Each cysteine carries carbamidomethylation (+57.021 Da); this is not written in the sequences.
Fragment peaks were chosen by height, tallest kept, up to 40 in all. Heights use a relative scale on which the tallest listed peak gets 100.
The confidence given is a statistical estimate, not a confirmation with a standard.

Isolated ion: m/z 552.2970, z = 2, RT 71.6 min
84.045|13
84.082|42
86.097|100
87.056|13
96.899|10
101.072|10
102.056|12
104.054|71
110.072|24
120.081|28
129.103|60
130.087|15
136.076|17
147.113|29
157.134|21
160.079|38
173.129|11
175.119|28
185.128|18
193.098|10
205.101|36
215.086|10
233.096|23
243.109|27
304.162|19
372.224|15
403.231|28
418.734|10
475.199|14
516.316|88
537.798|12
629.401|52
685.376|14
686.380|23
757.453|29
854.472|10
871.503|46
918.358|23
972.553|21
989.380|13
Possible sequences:
  MTNQILVER (confident)
Modifications: none
Calculated mass: 1102.5805 Da
Share of listed intensity explained: 60%
Bonds covered: 8 of 8
Taxon: Mus musculus
Neutral mass: 1102.579 Da
Termini: one end was not made by the enzyme
Order not fixed by the main ion series: none
What each peak is:
175.119  y1
304.162  y2
403.231  y3
516.316  y4
629.401  y5
757.453  y6
871.503  y7
972.553  y8
233.096  b2
475.199  b4
854.472  y7-NH3
215.086  b2-H2O
205.101  a2
243.109  int(NQ)
84.045  immonium E-H2O
86.097  immonium L/I
87.056  immonium N
101.072  immonium Q
102.056  immonium E
104.054  immonium M

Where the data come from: Material from Mus musculus was analysed. The study asks how the mRNA-binding protein CLUH organises mitochondrial metabolism in liver cells in response to nutrients. Label-free proteomics compared primary hepatocytes from liver-specific Cluh knockout mice and wild-type littermates, under basal glucose-rich medium and after 2 h of HBSS starvation. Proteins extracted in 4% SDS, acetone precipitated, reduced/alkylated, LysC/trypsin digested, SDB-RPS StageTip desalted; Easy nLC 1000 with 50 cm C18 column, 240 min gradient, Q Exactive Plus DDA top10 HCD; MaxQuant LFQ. Conditions of this sample: material: primary hepatocytes; genotype: liver-specific Cluh knockout. The sample was digested using trypsin. Note that fragmentation was by HCD.